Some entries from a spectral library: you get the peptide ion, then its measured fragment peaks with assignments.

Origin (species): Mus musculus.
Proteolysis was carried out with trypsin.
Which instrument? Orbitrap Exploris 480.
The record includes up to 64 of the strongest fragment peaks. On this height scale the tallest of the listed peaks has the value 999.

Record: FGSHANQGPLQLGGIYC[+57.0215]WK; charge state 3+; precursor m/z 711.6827
110.07  309 <immonium H>,
120.08  437 <immonium F>,
129.10  148 <y1-H2O>,
130.08  71 <y1-NH3>,
133.04  79 <immonium C(cam)>,
136.07  223 <immonium Y>,
143.12  71,
147.11  134 <y1>,
155.08  87 <int(GP)>,
159.08  82,
159.09  119 <immonium W>,
173.13  73,
175.12  172,
183.15  230 <int(PL-CO)>,
201.12  82,
211.14  121 <int(PL)>,
228.13  84 <int(LGG)>,
229.12  81,
270.11  80,
319.12  78,
324.10  77 <int(YC[+57.0215])>,
333.19  181 <y2>,
339.20  80 <int(PLQ)>,
391.66  113 <b8-NH3++>,
403.15  76,
414.18  90,
493.22  340 <y3>,
500.22  72 <b5>,
501.20  120,
512.23  78,
595.26  81,
614.26  99 <b6>,
631.28  99,
648.28  187,
656.28  343 <y4>,
658.37  999,
742.32  202 <b7>,
754.32  83,
761.36  344,
773.39  278,
782.32  202 <b8-NH3>,
799.34  875 <b8>,
826.39  204 <y6>,
840.48  80,
848.42  98,
860.43  182,
872.46  223,
879.37  123 <b9-NH3>,
883.41  842 <y7>,
896.40  193 <b9>,
948.54  230,
965.43  113,
981.49  272 <a10>,
990.47  133,
992.47  73 <b10-NH3>,
996.49  397 <y8>,
1009.49  279 <b10>,
1019.52  84,
1020.54  148,
1106.53  210,
1108.52  121,
1124.53  137,
1134.56  219,
1137.54  149 <b11>
Probability: 0.99

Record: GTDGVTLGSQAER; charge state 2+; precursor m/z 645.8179
110.07  395,
112.08  57,
112.09  71 <immonium R-NH3>,
113.07  52,
115.09  78,
120.08  172,
122.07  51,
122.08  208,
127.09  96,
129.10  637,
129.11  49 <immonium R>,
130.09  113,
131.08  72 <a2>,
136.08  158,
141.07  62 <b2-H2O>,
141.10  92,
143.12  105,
147.11  162,
155.08  65,
159.08  100 <b2>,
169.10  63,
171.07  51,
175.12  404 <y1>,
201.12  67,
226.12  71,
227.07  80,
228.13  80,
228.17  77,
240.13  79 <int(GVT-H2O)>,
244.13  59,
256.09  79 <b3-H2O>,
258.14  66 <int(GVT)>,
303.17  67,
331.12  77 <b4>,
384.19  93,
402.19  73,
412.18  112 <b5-H2O>,
419.12  50,
524.23  49,
547.21  153,
566.76  60,
575.21  79,
590.28  60 <y5>,
597.30  62,
617.31  55 <y12++>,
626.32  65 <b7-H2O>,
629.29  60 <y6-H2O>,
636.80  80,
718.36  101,
760.39  236 <y7>,
761.38  58,
767.37  83,
772.36  65,
776.88  64,
785.36  64,
861.44  999 <y8>,
890.43  108,
914.57  54,
949.40  74,
960.52  65 <y9>,
1017.51  113 <y10>,
1062.50  51,
1132.55  85 <y11>,
1254.60  94
Probability: 0.99